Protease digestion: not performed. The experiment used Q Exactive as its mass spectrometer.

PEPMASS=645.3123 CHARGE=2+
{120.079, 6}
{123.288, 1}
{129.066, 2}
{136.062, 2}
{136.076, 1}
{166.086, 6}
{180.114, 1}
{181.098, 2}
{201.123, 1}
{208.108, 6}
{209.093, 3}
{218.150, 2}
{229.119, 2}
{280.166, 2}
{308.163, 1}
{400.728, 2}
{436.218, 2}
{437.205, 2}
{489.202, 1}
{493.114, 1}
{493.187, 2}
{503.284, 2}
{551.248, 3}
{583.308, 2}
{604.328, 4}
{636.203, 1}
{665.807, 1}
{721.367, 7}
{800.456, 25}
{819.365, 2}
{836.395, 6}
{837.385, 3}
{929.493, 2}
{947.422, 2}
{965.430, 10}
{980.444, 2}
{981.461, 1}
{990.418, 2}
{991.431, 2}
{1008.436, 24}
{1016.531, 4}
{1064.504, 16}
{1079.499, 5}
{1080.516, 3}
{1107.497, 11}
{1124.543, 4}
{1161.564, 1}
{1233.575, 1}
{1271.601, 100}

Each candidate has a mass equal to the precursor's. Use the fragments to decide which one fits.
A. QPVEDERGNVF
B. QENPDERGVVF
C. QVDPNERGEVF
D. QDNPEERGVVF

Answer: A
Matched fragment ions of the b and y series: 8 for A, 3 for B, 3 for C and 3 for D.

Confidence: high
Peak annotations: 1008.436 [b9-17]; 1064.504 [y9]; 1107.497 [b10-17]; 965.430 [y8]; 721.367 [y6]; 166.086 [y1]; 208.108 [b2-18]; 120.079 [imm F]; 836.395 [y7]; 1124.543 [b10]; 209.093 [b2-17]; 837.385 [b7-17]; 551.248 [b5-18]; 947.422 [y8-18]; 819.365 [y7-17]; 437.205 [b4-17]; 436.218 [y4]; 1161.564 [y10]; 308.163 [b3-17]